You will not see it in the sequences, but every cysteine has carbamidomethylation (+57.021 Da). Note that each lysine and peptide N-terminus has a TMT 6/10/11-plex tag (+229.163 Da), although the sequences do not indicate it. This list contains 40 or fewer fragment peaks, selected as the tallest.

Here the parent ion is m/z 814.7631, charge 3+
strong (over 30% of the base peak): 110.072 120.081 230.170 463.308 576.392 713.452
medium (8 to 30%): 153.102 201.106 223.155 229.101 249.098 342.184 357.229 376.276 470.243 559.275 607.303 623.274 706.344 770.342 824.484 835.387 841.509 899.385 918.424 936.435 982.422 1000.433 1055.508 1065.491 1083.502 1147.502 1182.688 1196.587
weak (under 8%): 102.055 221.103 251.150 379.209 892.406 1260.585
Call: MM[Oxidation]DFETFLPMLQHISK
P(correct): 55%
Competing matches: M[Oxidation]MDFETFLPMLQHISK, 40%
The site of the modification is ambiguous.
Protein match: Myosin light chain 3 (Myl3, P09542); Species: Mus musculus
What each peak is for the first candidate: 376.276 -> y(1) | 463.308 -> y(2) | 576.392 -> y(3) | 713.452 -> y(4) | 357.229 -> y(4)(2+) | 841.509 -> y(5) | 1182.688 -> y(8) | 623.274 -> b(3) | 770.342 -> b(4) | 899.385 -> b(5) | 1000.433 -> b(6) | 1147.502 -> b(7) | 1260.585 -> b(8) | 223.155 -> y(2)-H2O(2+) | 824.484 -> y(5)-NH3 | 559.275 -> b(3)-CH4SO | 706.344 -> b(4)-CH4SO | 835.387 -> b(5)-CH4SO | 936.435 -> b(6)-CH4SO | 982.422 -> b(6)-H2O | 1083.502 -> b(7)-CH4SO | 1196.587 -> b(8)-CH4SO | 201.106 -> int(PM-CO) | 229.101 -> int(PM) | 251.150 -> int(HI) | 342.184 -> int(LPM) | 379.209 -> int(LQH) | 470.243 -> int(PMLQ) | 607.303 -> int(PMLQH) | 102.055 -> imm E | 110.072 -> imm H | 120.081 -> imm F | 230.170 -> tag ion

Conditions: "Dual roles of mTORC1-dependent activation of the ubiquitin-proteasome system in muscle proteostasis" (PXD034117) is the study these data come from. Biological source: Mus musculus. Experimental condition: material: skeletal muscle. The protease here was trypsin. Analysis was carried out on Q Exactive HF.